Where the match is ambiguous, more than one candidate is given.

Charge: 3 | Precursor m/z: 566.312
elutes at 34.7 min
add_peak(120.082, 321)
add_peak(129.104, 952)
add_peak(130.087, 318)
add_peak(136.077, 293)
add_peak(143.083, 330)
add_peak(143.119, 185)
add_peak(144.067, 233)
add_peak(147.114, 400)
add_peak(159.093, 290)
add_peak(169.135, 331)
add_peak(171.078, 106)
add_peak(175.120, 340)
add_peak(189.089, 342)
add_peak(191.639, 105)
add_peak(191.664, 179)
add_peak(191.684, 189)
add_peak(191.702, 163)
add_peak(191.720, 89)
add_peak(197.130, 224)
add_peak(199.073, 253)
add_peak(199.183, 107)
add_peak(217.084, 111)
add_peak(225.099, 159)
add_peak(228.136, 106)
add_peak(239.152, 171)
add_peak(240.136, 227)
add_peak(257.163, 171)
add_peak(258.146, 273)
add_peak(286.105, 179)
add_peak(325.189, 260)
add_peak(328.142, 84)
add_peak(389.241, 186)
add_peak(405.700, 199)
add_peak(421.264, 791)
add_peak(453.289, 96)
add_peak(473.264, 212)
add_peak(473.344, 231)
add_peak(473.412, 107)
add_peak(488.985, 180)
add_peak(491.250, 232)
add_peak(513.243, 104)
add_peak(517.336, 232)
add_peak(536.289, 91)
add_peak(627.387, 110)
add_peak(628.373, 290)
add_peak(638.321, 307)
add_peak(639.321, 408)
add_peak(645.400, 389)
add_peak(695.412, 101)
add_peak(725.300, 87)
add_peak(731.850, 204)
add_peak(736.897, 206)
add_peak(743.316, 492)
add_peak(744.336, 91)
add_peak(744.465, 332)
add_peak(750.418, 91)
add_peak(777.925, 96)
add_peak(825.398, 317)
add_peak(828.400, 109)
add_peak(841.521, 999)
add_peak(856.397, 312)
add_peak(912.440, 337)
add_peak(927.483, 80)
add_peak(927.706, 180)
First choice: AAESHW[+3.9949]GLPVQKLEK (85%); alternatively something unlisted (15%)
Monoisotopic mass: 1695.8944 Da | Bonds covered: 8 of 14 | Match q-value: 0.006 | Precursor neutral mass: 1695.914 Da | Stretches of unproven order: E3-G7, L13-E14
Ion assignments: 129.104 y1-18, 130.087 y1-17, 143.083 b2, 147.114 y1, 159.093 immonium W, 258.146 y2-18, 325.189 internal PVQ, 389.241 y3, 421.264 y7^2, 453.289 internal PVQK, 517.336 y4, 627.387 y5-18, 628.373 y5-17, 645.400 y5, 695.412 internal PVQKLE, 725.300 b7-18, 743.316 b7, 744.465 y6, 777.925 y13^2, 828.400 a8, 841.521 y7, 856.397 b8

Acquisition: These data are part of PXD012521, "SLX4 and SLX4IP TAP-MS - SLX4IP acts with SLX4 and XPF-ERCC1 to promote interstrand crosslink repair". organism=Homo sapiens. Conditions of this sample: strain: HEK293T; material: cells; genotype: stable expression of C-terminal SFB-tagged SLX4IP; treatment: mitomycin C; dose: 100 ng/ml; time: 24 h; extract: tandem affinity purification (streptavidin and S-protein beads). Protein digestion was performed with trypsin. Acquisition: HCD on Q Exactive.